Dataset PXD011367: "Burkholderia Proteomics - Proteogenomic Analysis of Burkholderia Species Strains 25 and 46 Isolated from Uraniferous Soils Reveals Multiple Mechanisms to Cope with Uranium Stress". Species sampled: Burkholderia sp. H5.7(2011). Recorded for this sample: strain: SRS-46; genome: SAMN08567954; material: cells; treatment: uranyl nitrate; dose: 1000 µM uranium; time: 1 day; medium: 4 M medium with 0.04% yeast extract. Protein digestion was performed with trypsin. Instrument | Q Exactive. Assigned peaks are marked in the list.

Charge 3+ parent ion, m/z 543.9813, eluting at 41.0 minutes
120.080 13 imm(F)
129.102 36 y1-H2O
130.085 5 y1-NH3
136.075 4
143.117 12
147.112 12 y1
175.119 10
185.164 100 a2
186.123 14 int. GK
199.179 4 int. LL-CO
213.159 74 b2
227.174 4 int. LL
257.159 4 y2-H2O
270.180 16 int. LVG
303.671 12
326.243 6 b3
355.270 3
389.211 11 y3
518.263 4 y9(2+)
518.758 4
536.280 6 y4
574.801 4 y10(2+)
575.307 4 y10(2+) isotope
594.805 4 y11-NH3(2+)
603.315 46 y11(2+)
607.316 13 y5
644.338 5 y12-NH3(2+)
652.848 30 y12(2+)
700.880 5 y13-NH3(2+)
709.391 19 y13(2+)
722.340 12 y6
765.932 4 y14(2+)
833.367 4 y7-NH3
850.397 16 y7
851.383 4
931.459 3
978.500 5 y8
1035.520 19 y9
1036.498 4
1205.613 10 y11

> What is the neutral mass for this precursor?
1628.922 Da = 3 × (m/z − 1.00728).

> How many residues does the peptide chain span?
A total of 15 residues.

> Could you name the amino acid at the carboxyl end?
Lysine, symbol K.

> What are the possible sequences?
VLLVGLGKQDAFNQK 99%

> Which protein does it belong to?
Probable cytosol aminopeptidase (pepA, A0ABN5CRH2, Burkholderia cepacia), residues 81 to 95 (shared; other genes: 1).

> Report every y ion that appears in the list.
y1, y3, y4, y5, y6, y7, y8, y9, y10, y11, y12, y13 and y14.